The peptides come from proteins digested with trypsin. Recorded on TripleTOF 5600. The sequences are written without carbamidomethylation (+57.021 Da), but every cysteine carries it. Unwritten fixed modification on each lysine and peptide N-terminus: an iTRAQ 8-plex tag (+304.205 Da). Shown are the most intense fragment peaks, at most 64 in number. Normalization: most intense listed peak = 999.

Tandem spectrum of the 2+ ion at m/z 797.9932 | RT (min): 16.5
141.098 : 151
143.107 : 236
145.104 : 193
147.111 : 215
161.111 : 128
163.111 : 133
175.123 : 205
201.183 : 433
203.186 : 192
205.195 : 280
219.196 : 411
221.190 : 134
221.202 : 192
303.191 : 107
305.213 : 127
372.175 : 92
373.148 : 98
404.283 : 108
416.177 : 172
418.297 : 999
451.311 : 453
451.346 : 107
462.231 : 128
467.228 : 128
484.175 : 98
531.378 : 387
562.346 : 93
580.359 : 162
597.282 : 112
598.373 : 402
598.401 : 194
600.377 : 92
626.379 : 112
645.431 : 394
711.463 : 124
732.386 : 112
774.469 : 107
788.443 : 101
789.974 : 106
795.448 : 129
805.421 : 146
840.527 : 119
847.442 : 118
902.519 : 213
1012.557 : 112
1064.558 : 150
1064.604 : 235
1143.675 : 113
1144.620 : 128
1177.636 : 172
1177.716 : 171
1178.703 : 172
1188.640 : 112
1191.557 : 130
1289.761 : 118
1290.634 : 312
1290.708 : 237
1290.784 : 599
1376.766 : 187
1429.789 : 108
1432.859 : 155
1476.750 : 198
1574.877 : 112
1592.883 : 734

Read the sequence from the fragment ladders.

Neutral precursor mass: 1593.972 Da, from m/z 797.9932 at charge 2+.

Reading the y ions from the C-terminus, with water plus a proton (19.018) as the start:
y1 451.311: +432.293 = K(+304.21)
y2 580.359: +129.048 = E
y? 1064.604: +484.245 = an open gap
From the final y ion to the whole peptide (MH+): 530.38 = perhaps L/I + L/I, after taking off the terminal +304.21

b-ion series, N-terminus onward, starting at 1.007 (a proton):
b1 418.297: +417.290 = L/I with the terminal +304.21
b2 531.378: +113.081 = L/I
b3 645.431: +114.053 = N
b4 774.469: +129.038 = E
b5 902.519: +128.050 = Q
Last b ion to whole peptide (MH+, less water): 674.45 = an open gap

Across the two ladders, b 902.519 to the complement of y 580.359: 113.11 = L/I

The matching peptide is IINEQLEK; 1593.955 Da is its calculated mass. Telling L from I takes more than these masses.

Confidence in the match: very high
Peak annotations:
305.213: cleaved tag
418.297: b1
451.311: y1
531.378: b2
562.346: y2-H2O
580.359: y2
645.431: b3
774.469: b4
902.519: b5
1064.604: y6